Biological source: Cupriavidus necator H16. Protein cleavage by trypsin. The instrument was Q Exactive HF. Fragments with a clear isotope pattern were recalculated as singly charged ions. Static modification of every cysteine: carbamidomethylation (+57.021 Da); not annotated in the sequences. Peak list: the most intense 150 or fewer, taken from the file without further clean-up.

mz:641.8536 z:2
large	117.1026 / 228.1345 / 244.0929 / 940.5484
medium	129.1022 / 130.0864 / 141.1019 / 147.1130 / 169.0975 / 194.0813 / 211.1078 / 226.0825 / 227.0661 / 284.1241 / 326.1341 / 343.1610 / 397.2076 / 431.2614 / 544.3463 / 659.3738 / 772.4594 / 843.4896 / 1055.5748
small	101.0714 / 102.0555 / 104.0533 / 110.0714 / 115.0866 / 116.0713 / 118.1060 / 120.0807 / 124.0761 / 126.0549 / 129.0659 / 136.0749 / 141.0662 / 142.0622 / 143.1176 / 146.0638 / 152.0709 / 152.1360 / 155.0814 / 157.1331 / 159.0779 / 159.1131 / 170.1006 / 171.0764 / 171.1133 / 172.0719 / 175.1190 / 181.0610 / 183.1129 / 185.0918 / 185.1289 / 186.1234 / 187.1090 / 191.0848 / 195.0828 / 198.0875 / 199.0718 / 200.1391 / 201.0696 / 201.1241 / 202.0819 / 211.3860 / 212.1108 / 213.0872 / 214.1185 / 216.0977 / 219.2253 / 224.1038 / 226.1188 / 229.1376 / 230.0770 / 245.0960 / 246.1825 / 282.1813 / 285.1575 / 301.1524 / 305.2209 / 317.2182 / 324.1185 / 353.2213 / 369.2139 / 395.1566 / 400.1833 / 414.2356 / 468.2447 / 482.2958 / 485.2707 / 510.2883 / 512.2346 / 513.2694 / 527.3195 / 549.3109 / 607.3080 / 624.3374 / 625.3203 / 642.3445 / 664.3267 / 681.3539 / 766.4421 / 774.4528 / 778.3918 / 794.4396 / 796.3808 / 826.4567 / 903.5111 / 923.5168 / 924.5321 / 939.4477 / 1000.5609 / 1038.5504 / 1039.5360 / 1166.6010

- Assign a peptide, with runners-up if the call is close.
  VQDPAIDLNGIK, probability 99%

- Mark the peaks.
  101.0714 [immonium Q]; 129.1022 [y1-H2O]; 130.0864 [y1-NH3]; 141.1019 [int. PA-CO]; 143.1176 [int. GI-CO]; 147.1130 [y1]; 157.1331 [int. AI-CO]; 169.0975 [int. PA]; 170.1006 [int. PA isotope]; 171.1133 [int. GI]; 172.0719 [int. NG]; 185.0918 [int. DP-CO]; 185.1289 [int. AI]; 200.1391 [a2]; 211.1078 [b2-NH3]; 212.1108 [b2-NH3 isotope]; 213.0872 [int. DP]; 216.0977 [int. QD-CO]; 228.1345 [b2]; 229.1376 [b2 isotope]; 244.0929 [int. QD]; 245.0960 [int. QD isotope]; 282.1813 [int. PAI]; 284.1241 [int. DPA]; 285.1575 [int. LNG]; 317.2182 [y3]; 326.1341 [b3-NH3]; 343.1610 [b3]; 397.2076 [int. DPAI]; 400.1833 [int. DLNG]; 414.2356 [y4-NH3]; 431.2614 [y4]; 527.3195 [y5-NH3]; 544.3463 [y5]; 607.3080 [b6-NH3]; 624.3374 [b6]; 659.3738 [y6]; 772.4594 [y7]; 843.4896 [y8]; 923.5168 [y9-NH3]; 940.5484 [y9]; 1038.5504 [y10-NH3]; 1055.5748 [y10]; 1166.6010 [y11-NH3]